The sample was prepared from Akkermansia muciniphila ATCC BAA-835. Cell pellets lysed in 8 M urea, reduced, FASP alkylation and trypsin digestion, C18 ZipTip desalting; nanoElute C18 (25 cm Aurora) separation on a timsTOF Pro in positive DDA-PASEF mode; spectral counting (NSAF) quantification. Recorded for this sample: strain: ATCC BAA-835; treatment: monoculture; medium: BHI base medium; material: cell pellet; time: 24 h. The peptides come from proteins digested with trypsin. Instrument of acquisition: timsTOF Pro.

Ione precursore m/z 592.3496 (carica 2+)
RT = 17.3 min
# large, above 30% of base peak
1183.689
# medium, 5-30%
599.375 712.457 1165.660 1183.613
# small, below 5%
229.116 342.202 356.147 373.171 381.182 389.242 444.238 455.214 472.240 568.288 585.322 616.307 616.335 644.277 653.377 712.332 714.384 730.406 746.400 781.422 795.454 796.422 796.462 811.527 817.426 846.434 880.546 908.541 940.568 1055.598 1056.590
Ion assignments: 342.202 int. EVL; 356.147 b(3)-NH3+; 373.171 b(3)+; 389.242 y(3)+; 455.214 b(4)-NH3+; 472.240 b(4)+; 585.322 b(5)+; 599.375 y(5)+; 712.457 y(6)+; 795.454 b(7)+; 811.527 y(7)+; 880.546 a(8)+; 908.541 b(8)+; 940.568 y(8)+; 1055.598 y(9)+; 1183.689 parent+
Candidates, best first:
* KDEVLPLLEK | 99%
Modified residues: none | Formula: C54H94N12O17 | Mass error: -1.1 ppm | Intensity explained: 74% | Bonds covered: 7 of 9 | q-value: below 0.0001 | Source protein: Peptidase M16 domain protein (Amuc_1312, B2URQ1) | Protein's organism: Akkermansia muciniphila | Neutral mass: 1182.685 Da